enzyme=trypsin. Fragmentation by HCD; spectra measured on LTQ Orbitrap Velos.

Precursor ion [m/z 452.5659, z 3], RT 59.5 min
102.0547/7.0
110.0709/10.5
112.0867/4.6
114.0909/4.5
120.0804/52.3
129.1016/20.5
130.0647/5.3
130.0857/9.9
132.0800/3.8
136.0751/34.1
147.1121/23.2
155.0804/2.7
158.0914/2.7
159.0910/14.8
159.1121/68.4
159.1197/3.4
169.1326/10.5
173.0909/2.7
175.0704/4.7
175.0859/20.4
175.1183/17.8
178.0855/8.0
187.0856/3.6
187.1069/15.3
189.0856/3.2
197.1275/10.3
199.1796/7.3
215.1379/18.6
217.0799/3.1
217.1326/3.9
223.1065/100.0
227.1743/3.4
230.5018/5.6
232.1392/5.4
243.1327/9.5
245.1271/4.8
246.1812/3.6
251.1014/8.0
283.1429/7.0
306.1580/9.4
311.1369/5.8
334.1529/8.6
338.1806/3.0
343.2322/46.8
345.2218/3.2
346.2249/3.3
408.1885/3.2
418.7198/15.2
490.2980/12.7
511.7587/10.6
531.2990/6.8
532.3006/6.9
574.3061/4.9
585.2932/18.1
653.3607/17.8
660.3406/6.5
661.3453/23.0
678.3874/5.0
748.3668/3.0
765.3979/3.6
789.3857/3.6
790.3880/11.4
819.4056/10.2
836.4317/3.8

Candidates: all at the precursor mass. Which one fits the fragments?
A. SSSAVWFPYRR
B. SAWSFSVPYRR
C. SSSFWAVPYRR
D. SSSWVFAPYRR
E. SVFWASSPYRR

(E)
A count of matched b and y ions gives 2 for A, 1 for B, 2 for C, 2 for D and 7 for E.

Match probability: 99%
Interpreted peaks:
112.0867  immonium R-NH3
120.0804  immonium F
136.0751  immonium Y
158.0914  y1-NH3+
159.0910  immonium W
159.1121  a2+
175.1183  y1+
187.1069  b2+
418.7198  y7++
511.7587  y8++
574.3061  y4-NH3+
585.2932  y9++
661.3453  y5-NH3+
748.3668  y6-NH3+
765.3979  y6+
819.4056  y7-NH3+
836.4317  y7+